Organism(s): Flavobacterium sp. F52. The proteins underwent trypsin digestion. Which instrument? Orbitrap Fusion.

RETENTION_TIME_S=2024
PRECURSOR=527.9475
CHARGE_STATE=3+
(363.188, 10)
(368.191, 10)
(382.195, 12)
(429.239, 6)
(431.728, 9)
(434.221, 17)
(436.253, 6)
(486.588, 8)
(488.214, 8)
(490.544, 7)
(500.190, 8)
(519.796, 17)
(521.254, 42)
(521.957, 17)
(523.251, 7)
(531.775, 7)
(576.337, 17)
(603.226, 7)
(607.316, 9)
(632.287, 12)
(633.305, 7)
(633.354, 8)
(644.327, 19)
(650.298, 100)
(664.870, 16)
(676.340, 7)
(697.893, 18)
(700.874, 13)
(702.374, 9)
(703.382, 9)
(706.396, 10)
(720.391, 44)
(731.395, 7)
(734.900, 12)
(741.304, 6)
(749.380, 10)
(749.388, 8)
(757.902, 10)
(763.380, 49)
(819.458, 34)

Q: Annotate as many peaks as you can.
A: 363.19 y3; 382.20 y7²⁺; 431.73 y8²⁺; 434.22 y4; 521.25 y5; 632.29 y6-H2O; 633.35 b5; 650.30 y6; 702.37 b6-H2O; 720.39 b6; 763.38 y7; 819.46 b7

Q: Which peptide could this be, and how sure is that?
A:
* YKEVLSVLESATDK (0.99)

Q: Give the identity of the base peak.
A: For m/z 650.298, the assignment is y6: the last 6 residues (ESATDK), charge 1+.

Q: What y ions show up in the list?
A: y3, y4, y5, y6, y7 and y8.

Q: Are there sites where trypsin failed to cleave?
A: Total missed: 1 (after K2).

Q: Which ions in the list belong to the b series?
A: b5, b6 and b7.